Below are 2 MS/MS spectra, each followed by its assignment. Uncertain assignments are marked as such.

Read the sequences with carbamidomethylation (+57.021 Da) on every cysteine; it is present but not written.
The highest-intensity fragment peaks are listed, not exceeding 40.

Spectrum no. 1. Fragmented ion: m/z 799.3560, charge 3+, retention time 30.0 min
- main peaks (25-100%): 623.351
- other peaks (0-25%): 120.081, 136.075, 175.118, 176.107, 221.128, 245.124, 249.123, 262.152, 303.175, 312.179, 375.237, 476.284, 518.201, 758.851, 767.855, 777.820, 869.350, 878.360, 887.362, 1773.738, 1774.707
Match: unidentified

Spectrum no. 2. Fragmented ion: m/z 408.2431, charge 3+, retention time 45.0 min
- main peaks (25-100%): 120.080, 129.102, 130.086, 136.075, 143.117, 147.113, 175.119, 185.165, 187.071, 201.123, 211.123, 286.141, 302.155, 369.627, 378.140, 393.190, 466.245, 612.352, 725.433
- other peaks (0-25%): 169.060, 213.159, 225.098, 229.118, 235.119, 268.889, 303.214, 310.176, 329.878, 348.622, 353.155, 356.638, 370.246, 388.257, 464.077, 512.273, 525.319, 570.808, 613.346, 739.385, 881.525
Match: IVEGVLSHQLK
Confidence: 0.99
Chemical formula: C55H95N15O16
Error: -0.5 ppm
Order not fixed by the main ion series: I1-V2, G4-V5, Q9-L10
Fragment ions: y1 at 147.113, y3 at 388.257, y4 at 525.319, y5 at 612.352, y6 at 725.433, y8 at 881.525, b2 at 213.159, y1-H2O at 129.102, y1-NH3 at 130.086, y3-H2O at 370.246, a2 at 185.165, internal VEG at 286.141, internal LSHQ at 466.245

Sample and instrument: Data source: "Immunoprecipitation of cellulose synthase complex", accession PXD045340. Species sampled: Arabidopsis thaliana. Experimental condition: material: seedlings; genotype: expressing LTi6b-GFP; treatment: control bait LTi6b-GFP; time: 10 days old; extract: GFP-Trap immunoprecipitation, on-bead trypsin digest. Enzyme used for proteolysis: trypsin. Data were collected with HCD fragmentation on Q Exactive.